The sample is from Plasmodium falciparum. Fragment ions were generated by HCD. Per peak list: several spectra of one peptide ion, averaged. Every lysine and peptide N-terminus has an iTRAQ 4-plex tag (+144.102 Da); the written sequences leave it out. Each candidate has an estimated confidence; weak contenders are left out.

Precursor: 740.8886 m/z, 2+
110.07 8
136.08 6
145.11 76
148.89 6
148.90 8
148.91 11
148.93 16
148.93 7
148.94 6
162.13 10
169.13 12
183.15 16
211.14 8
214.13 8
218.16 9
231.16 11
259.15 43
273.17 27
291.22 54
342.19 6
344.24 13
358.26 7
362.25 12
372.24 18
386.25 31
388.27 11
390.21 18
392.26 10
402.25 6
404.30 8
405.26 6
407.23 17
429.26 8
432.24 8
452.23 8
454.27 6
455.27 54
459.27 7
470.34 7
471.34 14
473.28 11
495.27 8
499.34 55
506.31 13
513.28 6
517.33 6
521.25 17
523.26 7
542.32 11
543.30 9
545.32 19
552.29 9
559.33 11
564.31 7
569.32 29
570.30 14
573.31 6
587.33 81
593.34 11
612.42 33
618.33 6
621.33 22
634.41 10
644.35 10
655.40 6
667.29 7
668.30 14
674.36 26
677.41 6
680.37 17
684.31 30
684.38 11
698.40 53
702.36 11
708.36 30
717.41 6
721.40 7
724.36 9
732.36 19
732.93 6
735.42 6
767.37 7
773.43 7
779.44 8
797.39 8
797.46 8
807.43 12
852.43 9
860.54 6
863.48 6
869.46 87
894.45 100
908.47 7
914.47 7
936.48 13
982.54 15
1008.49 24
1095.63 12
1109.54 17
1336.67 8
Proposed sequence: NITNPIYMSQR
Confidence: 99%
Alternatives: none in contention
PTMs: only the fixed ones | Molecular formula: C61[13C]3H105N18[15N]O19S | Calculated monoisotopic mass: 1479.7626 Da | Source protein: MATH and LRR domain-containing protein PFE0570w (PFE0570w, Q8I3Z1) | Residues: 8916-8926 | Organism: Plasmodium falciparum | Residues the ladder does not order: S9-R11
Interpreted peaks: immonium Y at 136.08 | tag ion at 145.11 | a1 at 231.16 | b1 at 259.15 | a2 at 344.24 | b2 at 372.24 | y3 at 390.21 | b3-18 at 455.27 | b3 at 473.28 | y4 at 521.25 | a4 at 559.33 | b4-18 at 569.32 | b4-17 at 570.30 | b4 at 587.33 | y5-17 at 667.29 | y5 at 684.31 | b5 at 684.38 | y6 at 797.39 | b6 at 797.46 | y7 at 894.45 | y8 at 1008.49 | y9 at 1109.54